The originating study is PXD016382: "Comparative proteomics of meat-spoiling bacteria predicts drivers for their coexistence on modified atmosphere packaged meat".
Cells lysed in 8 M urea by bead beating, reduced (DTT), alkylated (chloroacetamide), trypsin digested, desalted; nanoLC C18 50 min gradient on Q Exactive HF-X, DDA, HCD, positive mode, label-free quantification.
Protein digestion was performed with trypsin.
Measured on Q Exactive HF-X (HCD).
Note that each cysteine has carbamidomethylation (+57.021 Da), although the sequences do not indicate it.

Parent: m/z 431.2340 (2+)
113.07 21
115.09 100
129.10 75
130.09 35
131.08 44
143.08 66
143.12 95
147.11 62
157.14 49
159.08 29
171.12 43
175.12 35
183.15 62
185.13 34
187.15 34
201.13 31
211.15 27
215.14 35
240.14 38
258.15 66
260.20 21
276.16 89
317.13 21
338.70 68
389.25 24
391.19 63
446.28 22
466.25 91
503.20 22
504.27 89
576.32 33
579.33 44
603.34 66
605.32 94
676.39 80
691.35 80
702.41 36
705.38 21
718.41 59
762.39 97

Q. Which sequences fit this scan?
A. VADMNALK
Chance of being right: 0.99
Other candidates: none

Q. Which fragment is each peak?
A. 147.11 is y1, 260.20 is y2, 576.32 is y5, 691.35 is y6, 762.39 is y7, 171.12 is b2, 129.10 is y1-18, 130.09 is y1-17, 143.12 is a2, 258.15 is a3, 317.13 is internal MNA

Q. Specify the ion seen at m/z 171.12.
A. It is b2 at m/z 171.12: the first 2 residues (VA), charge 1+.

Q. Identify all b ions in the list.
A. b2.